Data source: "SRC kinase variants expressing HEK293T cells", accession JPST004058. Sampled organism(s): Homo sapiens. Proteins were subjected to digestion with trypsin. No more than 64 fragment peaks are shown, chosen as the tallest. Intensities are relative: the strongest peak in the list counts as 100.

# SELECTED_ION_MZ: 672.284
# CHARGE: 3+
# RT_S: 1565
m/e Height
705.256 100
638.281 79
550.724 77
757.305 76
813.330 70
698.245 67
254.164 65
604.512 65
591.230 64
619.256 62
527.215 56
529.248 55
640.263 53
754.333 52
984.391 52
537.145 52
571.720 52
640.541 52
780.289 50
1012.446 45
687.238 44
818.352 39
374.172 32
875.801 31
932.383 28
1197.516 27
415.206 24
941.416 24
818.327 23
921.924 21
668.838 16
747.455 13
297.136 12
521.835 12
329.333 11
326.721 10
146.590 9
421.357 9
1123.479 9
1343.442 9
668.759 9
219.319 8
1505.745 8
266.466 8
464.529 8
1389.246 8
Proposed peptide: EMIQHC(cam)VNANIDEAY(ph)K
Estimated confidence: 90%
PTMs: carbamidomethylation on C6 and phosphorylation on Y15
Calculated monoisotopic mass: 2013.8326 Da
Share of listed intensity explained: 27%
Cleavages seen: 6 of 15
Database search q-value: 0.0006
Source protein: Replication factor C subunit 2 (RFC2, P35250)
Neutral mass: 2013.830 Da
Stretches of unproven order: E1-I3, H5-N8, D12-K16
Annotation: {"b3": 374.172, "y9-NH3++": 550.724, "y5-H2O": 687.238, "y5": 705.256, "y12++": 757.305, "y6": 818.327, "y7": 932.383, "b8": 1012.446, "b10": 1197.516}